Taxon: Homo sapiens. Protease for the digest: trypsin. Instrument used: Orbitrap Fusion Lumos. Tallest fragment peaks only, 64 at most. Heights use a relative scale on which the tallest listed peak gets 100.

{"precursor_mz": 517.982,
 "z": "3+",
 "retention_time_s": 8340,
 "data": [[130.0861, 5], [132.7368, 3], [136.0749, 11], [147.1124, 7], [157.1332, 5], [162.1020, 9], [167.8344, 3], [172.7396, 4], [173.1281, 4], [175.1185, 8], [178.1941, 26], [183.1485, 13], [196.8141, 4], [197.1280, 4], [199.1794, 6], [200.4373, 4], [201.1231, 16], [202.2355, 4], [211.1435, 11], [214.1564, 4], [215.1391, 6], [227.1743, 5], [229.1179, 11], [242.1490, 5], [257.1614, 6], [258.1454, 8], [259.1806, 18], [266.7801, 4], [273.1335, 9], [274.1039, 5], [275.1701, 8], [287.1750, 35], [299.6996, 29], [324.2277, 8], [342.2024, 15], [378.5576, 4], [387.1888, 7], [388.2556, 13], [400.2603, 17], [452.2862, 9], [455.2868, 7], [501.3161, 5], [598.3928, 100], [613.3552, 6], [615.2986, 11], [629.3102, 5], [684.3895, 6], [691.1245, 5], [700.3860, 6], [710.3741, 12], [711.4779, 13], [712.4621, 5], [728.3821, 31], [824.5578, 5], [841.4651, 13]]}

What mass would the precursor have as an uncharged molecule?
The expression (m/z − 1.00728) × 3 evaluates to 1550.924 Da.

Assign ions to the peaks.
598.39 = y5 | 728.38 = b7 | 299.70 = y5^2+ | 201.12 = a2 | 342.20 = b3 | 841.47 = b8 | 388.26 = y3 | 183.15 = int LP-CO | 711.48 = y6 | 710.37 = b7-H2O | 229.12 = b2 | 211.14 = int LP | 452.29 = int PILQ | 275.17 = y2 | 324.23 = int ILP | 258.15 = y2-NH3 | 147.11 = y1 | 455.29 = b4 | 387.19 = int LSGE | 257.16 = y2-H2O | 700.39 = a7 | 199.18 = int LL-CO | 274.10 = int SGE | 130.09 = y1-NH3 | 242.15 = int LQ | 227.17 = int LL | 824.56 = y7 | 214.16 = int LQ-CO

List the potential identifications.
VELLSGEILPILQK
ID confidence: high, 99%